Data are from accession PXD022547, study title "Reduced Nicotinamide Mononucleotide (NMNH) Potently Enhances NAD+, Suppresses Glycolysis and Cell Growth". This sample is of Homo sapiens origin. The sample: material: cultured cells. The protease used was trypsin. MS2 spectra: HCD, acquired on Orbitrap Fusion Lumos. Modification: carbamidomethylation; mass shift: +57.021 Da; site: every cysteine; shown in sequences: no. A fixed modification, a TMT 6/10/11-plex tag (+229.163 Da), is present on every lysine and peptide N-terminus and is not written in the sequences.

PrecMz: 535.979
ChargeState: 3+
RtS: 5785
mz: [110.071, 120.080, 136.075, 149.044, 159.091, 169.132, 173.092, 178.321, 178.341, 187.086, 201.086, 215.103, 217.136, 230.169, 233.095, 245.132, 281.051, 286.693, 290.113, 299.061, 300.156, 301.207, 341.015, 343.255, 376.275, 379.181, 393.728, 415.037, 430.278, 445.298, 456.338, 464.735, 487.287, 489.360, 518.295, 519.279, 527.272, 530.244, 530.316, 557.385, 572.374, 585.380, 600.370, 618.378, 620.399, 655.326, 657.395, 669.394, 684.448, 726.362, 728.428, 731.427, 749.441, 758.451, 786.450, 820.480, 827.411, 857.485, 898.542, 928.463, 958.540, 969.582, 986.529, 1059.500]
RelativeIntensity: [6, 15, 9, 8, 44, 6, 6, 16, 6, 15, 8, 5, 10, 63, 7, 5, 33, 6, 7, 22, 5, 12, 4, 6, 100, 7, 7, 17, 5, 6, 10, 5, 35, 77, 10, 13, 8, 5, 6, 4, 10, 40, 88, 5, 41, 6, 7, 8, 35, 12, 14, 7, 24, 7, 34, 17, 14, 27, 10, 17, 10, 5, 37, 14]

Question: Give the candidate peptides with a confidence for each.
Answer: AWLWAEMLK (99%)

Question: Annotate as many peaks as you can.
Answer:
| m/z | ion |
|---|---|
| 159.091 | W immonium |
| 173.092 | internal-AE-CO |
| 201.086 | internal-AE |
| 217.136 | internal-ML-CO |
| 230.169 | cleaved tag |
| 245.132 | internal-ML |
| 301.207 | b1 |
| 376.275 | y1 |
| 487.287 | b2 |
| 489.360 | y2 |
| 572.374 | a3 |
| 600.370 | b3 |
| 620.399 | y3 |
| 731.427 | y4-H2O |
| 749.441 | y4 |
| 758.451 | a4 |
| 786.450 | b4 |
| 820.480 | y5 |
| 857.485 | b5 |
| 958.540 | a6 |
| 986.529 | b6 |

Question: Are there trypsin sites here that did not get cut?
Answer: The peptide contains none.

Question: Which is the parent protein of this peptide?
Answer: THO complex subunit 6 (THOC6, Q86W42), residues 99 to 107.

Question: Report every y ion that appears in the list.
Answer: y1, y2, y3, y4 and y5.